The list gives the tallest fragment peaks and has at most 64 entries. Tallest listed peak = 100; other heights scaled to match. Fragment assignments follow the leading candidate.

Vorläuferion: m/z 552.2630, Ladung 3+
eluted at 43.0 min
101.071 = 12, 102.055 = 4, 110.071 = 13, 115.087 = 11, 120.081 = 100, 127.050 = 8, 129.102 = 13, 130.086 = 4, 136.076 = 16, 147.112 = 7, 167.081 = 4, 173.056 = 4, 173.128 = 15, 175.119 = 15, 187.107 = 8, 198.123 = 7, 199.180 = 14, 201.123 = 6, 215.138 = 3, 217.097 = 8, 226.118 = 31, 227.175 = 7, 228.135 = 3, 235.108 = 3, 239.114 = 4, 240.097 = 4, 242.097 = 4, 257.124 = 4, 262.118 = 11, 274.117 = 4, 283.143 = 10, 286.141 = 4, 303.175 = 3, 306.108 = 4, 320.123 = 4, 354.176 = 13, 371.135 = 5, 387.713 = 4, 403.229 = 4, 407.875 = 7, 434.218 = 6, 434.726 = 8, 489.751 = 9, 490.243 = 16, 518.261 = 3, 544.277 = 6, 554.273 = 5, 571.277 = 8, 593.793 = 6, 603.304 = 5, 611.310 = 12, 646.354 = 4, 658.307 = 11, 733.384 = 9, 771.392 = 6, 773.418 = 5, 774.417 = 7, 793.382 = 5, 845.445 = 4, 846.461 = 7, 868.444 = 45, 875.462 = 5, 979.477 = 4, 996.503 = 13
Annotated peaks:
- y1 +R, 175.12
- y2 +Q, 303.18
- y3 +M, 434.22
- y4 +H, 571.28
- y4^2, 286.14
- y5 +S, 658.31
- y6 +L, 771.39
- y7 +P, 868.44
- y7^2, 434.73
- y8 +Q, 996.50
- y10^2 +PQ, 611.31
- b2 +GD, 173.06
- b3 +F, 320.12
- y8-18^2, 489.75
- y8-17^2, 490.24
- y9-17^2, 554.27
- internal LS-28, 173.13
- internal PQ-28, 198.12
- internal LS, 201.12
- internal PQ, 226.12
- internal QQ, 257.12
- internal FN, 262.12
- internal PQQ, 354.18
- imm. Q, 101.07
- imm. H, 110.07
- imm. F, 120.08
Proposed sequence: GDFNPQQPLSHMQR (0.99)
Error: -0.6 ppm | Matched intensity: 62% | Precursor neutral mass: 1653.767 Da | Order not fixed by the main ion series: G1-D2, P5-Q6

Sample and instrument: Biological source: Drosophila melanogaster. Digested with trypsin. Spectra were recorded on Q Exactive using HCD fragmentation.